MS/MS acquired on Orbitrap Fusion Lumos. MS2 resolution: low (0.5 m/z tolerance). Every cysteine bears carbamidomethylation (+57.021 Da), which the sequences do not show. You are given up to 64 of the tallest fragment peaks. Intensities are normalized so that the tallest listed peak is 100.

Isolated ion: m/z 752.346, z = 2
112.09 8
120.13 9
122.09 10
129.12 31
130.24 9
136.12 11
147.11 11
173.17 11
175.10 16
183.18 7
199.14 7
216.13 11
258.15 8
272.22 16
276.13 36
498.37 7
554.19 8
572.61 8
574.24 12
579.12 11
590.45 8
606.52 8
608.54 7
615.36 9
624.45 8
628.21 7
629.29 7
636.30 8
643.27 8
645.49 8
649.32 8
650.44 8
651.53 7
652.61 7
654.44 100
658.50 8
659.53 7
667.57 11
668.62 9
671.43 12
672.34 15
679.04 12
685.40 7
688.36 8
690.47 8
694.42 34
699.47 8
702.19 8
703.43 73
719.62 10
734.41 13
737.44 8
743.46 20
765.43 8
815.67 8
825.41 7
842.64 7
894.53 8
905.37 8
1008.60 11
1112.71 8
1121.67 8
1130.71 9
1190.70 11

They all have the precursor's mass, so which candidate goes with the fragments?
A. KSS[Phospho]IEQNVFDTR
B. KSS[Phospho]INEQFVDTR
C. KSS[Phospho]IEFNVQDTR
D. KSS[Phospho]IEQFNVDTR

B, sequence KSS[Phospho]INEQFVDTR. Matched b and y fragment ions: 6 for A, 8 for B, 6 for C and 6 for D.

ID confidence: 0.95
Other candidates: KS[Phospho]SINEQFVDTR, 0.05
Annotated peaks for the leading candidate: F immonium 120.13, y1 175.10, b2-NH3 199.14, b2 216.13, y2-H2O 258.15, y2 276.13, y11++ 688.36, prec-H3PO4++ 703.43, prec-H2O++ 743.46, y6 765.43, y7 894.53, y8 1008.60, y9 1121.67, b10-H3PO4 1130.71, y10-H3PO4 1190.70